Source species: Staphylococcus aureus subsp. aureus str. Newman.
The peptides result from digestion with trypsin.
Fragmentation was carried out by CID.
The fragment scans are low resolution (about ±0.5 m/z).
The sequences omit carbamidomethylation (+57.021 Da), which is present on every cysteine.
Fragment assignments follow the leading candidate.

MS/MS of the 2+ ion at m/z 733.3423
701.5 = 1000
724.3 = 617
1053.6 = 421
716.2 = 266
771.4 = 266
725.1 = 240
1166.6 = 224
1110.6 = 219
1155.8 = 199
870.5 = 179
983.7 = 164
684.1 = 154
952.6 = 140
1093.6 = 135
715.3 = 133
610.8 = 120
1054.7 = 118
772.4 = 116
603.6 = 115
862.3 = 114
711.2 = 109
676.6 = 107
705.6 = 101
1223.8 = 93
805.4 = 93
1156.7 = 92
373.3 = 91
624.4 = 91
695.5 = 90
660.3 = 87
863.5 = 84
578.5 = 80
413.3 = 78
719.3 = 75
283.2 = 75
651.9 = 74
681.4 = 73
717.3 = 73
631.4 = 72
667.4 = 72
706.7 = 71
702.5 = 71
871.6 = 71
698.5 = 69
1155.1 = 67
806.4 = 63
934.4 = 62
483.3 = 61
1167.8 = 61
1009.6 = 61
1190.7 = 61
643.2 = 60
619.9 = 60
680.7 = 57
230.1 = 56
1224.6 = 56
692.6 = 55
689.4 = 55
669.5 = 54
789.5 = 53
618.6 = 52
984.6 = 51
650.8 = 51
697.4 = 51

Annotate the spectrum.
283.2 = a2; 373.3 = y3; 483.3 = b4; 624.4 = y5; 695.5 = b6; 724.3 = precursor-H2O²⁺; 771.4 = y6; 772.4 = y6 iso1; 870.5 = y7; 871.6 = y7 iso1; 983.7 = y8; 984.6 = y8 iso1; 1093.6 = b9; 1155.8 = y10; 1156.7 = y10 iso1; 1190.7 = b10

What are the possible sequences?
YM[Oxidation]GDLVFNHPEK (99%)

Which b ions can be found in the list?
b4, b6, b9 and b10.

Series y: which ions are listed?
y3, y5, y6, y7, y8 and y10.

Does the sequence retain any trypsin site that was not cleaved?
There are none.

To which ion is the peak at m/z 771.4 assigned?
The peak at m/z 771.4 belongs to y6, i.e. the last 6 residues (FNHPEK), charge 1+.